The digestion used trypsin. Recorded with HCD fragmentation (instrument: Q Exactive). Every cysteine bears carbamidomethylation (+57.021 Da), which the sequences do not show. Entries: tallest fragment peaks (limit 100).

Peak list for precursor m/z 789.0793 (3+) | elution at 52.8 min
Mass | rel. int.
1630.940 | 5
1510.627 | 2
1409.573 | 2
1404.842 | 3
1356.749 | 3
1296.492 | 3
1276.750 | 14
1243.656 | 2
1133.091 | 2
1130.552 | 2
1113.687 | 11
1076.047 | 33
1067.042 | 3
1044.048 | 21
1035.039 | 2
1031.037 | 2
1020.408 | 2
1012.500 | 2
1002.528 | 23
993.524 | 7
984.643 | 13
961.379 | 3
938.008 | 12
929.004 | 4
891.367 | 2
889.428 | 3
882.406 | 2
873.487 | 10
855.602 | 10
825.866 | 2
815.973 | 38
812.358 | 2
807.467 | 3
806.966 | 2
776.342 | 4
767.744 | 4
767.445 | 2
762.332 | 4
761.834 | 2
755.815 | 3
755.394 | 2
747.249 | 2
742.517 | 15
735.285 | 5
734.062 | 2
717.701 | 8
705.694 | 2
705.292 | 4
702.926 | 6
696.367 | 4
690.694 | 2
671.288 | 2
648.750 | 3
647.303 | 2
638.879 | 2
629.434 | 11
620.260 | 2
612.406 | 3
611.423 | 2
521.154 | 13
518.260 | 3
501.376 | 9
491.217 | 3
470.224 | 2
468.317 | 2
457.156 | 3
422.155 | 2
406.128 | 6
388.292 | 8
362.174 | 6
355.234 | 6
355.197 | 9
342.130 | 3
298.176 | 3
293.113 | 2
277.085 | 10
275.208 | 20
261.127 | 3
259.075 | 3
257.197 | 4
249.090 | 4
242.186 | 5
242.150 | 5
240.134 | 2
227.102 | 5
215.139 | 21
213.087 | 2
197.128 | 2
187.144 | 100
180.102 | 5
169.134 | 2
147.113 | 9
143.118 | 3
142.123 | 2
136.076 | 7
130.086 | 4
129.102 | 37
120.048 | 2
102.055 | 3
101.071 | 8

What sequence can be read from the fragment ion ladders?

Precursor m/z 789.0793 at 3+ works out to 2364.216 Da neutral mass.

y series (read from the C-terminus; start 19.018, water plus a proton):
y1 147.113: +128.095 = K
y2 275.208: +128.095 = K
y3 388.292: +113.084 = L/I
y4 501.376: +113.084 = L/I
y5 629.434: +128.058 = Q
y6 742.517: +113.083 = L/I
y7 855.602: +113.085 = L/I
y8 984.643: +129.041 = E
y9 1113.687: +129.044 = E
y10 1276.750: +163.063 = Y
y11 1404.842: +128.092 = K
y13 1630.940: +226.098 = a mass that would fit E + P
From the last y ion to the whole peptide (MH+): 734.28 = an unassigned stretch

From the N-terminus, the b series, with one proton (1.007) as its origin:
b2 215.139: +214.132 = a mass that would fit L/I + T
b3 362.174: +147.035 = M(+15.99)
b4 491.217: +129.043 = E
b5 620.260: +129.043 = E
b6 735.285: +115.025 = D
b8 961.379: +226.094 = a mass that would fit E + P
b ion 1510.627: +549.248 = an unassigned stretch

Combined: <gap 214.132>M(ox)EED<gap 226.094>KYEELLQLLKK. These steps give only the mass of each gap. Leu and Ile weigh the same, so both are written L.

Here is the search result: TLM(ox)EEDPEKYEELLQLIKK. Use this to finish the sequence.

Gap 214.132 -> TL (214.132)
Gap 226.094 -> PE (226.095)
Total: 2364.213 Da calculated, 2364.216 Da from the precursor.

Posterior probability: 0.99
Assigned peaks:
Q immonium 101.071
E immonium 102.055
y(1)-H2O 129.102
y(1)-NH3 130.086
Y immonium 136.076
y(1) 147.113
a(2) 187.144
b(2)-H2O 197.128
internal DP 213.087
b(2) 215.139
internal PE 227.102
internal LQ 242.150
internal IK 242.186
internal M(ox)E-CO 249.090
y(2)-H2O 257.197
internal M(ox)E-H2O 259.075
internal LM(ox) 261.127
y(2) 275.208
internal M(ox)E 277.085
internal YE 293.113
b(3)-CH4SO 298.176
internal EDP 342.130
internal PEK 355.197
internal LLQ 355.234
b(3) 362.174
y(3) 388.292
internal M(ox)EE 406.128
internal YEE 422.155
internal LLQL 468.317
internal DPEK 470.224
b(4) 491.217
y(4) 501.376
internal PEKY 518.260
internal M(ox)EED 521.154
y(5)-NH3 612.406
b(5) 620.260
y(5) 629.434
y(10)++ 638.879
internal PEKYE 647.303
b(6)-CH4SO 671.288
y(11)++ 702.926
y(17)+++ 717.701
b(6) 735.285
y(6) 742.517
y(18)+++ 755.394
b(12)++ 755.815
y(12)++ 767.445
precursor-CH4SO+++ 767.744
internal PEKYEE 776.342
y(13)-H2O++ 806.966
y(13)-NH3++ 807.467
b(13)++ 812.358
y(13)++ 815.973
y(7) 855.602
y(14)++ 873.487
y(15)-H2O++ 929.004
y(15)++ 938.008
b(8) 961.379
y(8) 984.643
y(16)-H2O++ 993.524
y(16)++ 1002.528
y(17)-CH4SO++ 1044.048
y(17)-H2O++ 1067.042
y(17)++ 1076.047
y(9) 1113.687
y(10) 1276.750
y(11) 1404.842
b(12) 1510.627
y(13) 1630.940